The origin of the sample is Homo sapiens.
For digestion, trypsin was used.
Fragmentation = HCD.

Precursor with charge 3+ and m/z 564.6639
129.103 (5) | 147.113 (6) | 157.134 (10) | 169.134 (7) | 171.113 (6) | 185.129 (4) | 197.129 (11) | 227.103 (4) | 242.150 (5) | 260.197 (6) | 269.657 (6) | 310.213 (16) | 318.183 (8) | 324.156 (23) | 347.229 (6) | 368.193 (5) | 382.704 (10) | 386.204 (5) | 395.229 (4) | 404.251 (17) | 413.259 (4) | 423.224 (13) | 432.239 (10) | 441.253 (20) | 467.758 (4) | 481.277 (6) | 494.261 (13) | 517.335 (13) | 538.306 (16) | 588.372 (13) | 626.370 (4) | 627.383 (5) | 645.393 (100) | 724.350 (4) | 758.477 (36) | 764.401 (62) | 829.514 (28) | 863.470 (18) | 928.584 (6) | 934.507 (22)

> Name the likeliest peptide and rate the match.
PVIMPPEVAIGALGSIK
Posterior probability: 99%

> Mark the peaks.
129.10 = y1-H2O+; 147.11 = y1+; 157.13 = internal-AI-CO; 169.13 = a2+; 171.11 = internal-VA; 185.13 = internal-AI; 197.13 = b2+; 227.10 = internal-PE; 242.15 = internal-AIG; 260.20 = y2+; 310.21 = b3+; 324.16 = internal-PPE; 347.23 = y3+; 404.25 = y4+; 413.26 = a4+; 423.22 = internal-PPEV; 441.25 = b4+; 494.26 = internal-PPEVA; 517.34 = y5+; 538.31 = b5+; 588.37 = y6+; 626.37 = y13++; 627.38 = y7-H2O+; 645.39 = y7+; 758.48 = y8+; 764.40 = b7+; 829.51 = y9+; 863.47 = b8+; 928.58 = y10+; 934.51 = b9+

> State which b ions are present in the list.
b2, b3, b4, b5, b7, b8 and b9.

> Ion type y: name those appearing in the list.
y1, y2, y3, y4, y5, y6, y7, y8, y9, y10 and y13.

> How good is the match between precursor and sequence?
Error +0.4 ppm vs. calculated m/z 564.6637.

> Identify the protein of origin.
Lipoamide acyltransferase component of branched-chain alpha-keto acid dehydrogenase complex, mitochondrial (DBT, P11182), residues 411 to 427.